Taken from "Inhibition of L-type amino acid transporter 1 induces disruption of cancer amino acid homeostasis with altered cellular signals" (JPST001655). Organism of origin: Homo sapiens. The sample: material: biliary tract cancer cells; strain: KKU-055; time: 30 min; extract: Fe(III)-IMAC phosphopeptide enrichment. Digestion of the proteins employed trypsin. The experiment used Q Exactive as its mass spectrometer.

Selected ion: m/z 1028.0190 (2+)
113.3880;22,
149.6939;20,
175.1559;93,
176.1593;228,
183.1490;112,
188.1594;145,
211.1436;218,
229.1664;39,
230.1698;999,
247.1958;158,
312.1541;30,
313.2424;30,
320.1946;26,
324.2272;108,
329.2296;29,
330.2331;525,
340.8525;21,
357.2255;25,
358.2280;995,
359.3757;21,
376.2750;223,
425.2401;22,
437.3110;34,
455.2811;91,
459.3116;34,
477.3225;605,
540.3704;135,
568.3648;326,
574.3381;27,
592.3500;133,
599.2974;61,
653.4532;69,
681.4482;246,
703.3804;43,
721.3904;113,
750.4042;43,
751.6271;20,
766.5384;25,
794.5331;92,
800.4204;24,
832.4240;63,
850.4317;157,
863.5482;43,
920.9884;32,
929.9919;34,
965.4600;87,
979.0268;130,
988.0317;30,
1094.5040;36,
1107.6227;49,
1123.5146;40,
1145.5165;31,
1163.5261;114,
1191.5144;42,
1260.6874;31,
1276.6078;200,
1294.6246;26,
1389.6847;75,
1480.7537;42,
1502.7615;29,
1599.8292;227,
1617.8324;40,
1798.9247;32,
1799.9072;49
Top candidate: (tmt)-QPLLLS(ph)EDEEDTK(tmt)
How sure: 99%
Theoretical neutral mass: 2054.0226 Da; Precursor mass error: +0.4 ppm; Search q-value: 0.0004
Labelled peaks: {"376.2750": "y1", "477.3225": "y2", "592.3500": "y3", "721.3904": "y4", "850.4317": "y5", "965.4600": "y6", "1094.5040": "y7", "358.2280": "b1", "455.2811": "b2", "568.3648": "b3", "681.4482": "b4", "794.5331": "b5", "459.3116": "y2-18", "574.3381": "y3-18", "703.3804": "y4-18", "832.4240": "y5-18", "1163.5261": "y8-98", "1276.6078": "y9-98", "1389.6847": "y10-98", "1599.8292": "y12-98", "800.4204": "y12-98^2+", "863.5482": "b6-98", "1107.6227": "b8-98", "330.2331": "a1", "540.3704": "a3", "653.4532": "a4", "766.5384": "a5", "979.0268": "precursor-98^2+", "183.1490": "internal-PL-28", "211.1436": "internal-PL", "324.2272": "internal-PLL", "437.3110": "internal-PLLL", "230.1698": "cleaved tag"}